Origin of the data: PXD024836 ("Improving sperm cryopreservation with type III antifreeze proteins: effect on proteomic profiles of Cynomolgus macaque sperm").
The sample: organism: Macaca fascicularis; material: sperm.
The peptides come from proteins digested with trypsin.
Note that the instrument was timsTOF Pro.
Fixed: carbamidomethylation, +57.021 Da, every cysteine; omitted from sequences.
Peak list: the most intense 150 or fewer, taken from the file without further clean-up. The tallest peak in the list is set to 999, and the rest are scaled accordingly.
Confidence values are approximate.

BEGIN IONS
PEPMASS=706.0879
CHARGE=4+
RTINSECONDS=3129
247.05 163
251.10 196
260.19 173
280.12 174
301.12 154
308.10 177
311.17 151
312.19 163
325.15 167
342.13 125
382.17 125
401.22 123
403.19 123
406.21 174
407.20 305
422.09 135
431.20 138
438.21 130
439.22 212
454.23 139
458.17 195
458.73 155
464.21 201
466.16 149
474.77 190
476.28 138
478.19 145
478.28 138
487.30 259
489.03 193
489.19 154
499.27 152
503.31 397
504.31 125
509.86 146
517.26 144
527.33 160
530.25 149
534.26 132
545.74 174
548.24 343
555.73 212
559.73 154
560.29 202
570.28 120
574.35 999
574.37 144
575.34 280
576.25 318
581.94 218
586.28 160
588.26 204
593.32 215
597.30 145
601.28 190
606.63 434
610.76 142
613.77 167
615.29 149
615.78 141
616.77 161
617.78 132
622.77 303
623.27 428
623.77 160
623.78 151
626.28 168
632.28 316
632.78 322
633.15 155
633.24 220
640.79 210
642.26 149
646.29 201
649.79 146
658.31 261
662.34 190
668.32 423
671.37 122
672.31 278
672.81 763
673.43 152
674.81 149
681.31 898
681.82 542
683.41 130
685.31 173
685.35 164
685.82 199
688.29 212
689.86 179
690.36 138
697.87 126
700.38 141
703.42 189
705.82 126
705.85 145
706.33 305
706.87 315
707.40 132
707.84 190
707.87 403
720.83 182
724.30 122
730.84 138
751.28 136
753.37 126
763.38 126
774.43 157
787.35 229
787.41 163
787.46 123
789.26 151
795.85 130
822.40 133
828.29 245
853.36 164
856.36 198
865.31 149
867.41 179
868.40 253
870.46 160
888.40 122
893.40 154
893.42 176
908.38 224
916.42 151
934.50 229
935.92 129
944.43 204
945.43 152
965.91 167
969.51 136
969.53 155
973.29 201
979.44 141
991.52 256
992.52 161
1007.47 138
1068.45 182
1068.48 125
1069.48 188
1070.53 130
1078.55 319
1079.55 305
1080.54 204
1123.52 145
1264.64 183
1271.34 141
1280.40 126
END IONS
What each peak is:
260.19 → y2 +LK
503.31 → y5 +GVS
574.35 → y6 +A
673.43 → y7 +V
787.46 → y8 +N
934.50 → y9 +M[Oxidation]
991.52 → y10 +G
1078.55 → y11 +S
1264.64 → y12 +W
593.32 → b5
916.42 → b8 +GEH
458.73 → b8²⁺
588.26 → b11²⁺ +GDS
681.31 → b13²⁺ +SV
581.94 → b16³⁺ +PVW
944.43 → b18²⁺ +SG
622.77 → b12-H2O²⁺
672.31 → b13-H2O²⁺
720.83 → b14-H2O²⁺
623.27 → b12-H2O²⁺ 13C
623.77 → b12-H2O²⁺ 13C2
681.82 → b13²⁺ 13C
1079.55 → y11 13C
1080.54 → y11 13C2
Sequence: HGWVLGEHGDSSVPVWSGM[Oxidation]NVAGVSLK
ID confidence: highly likely
Mods: oxidation on M19 | Theoretical neutral mass: 2820.3653 Da | Explained intensity: 24% | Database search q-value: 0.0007 | Observed mass: 2820.322 Da | Residues the ladder does not order: H1-L5, G6-H8, G9-S11, S12-V13, P14-V15, G23-S25, L26-K27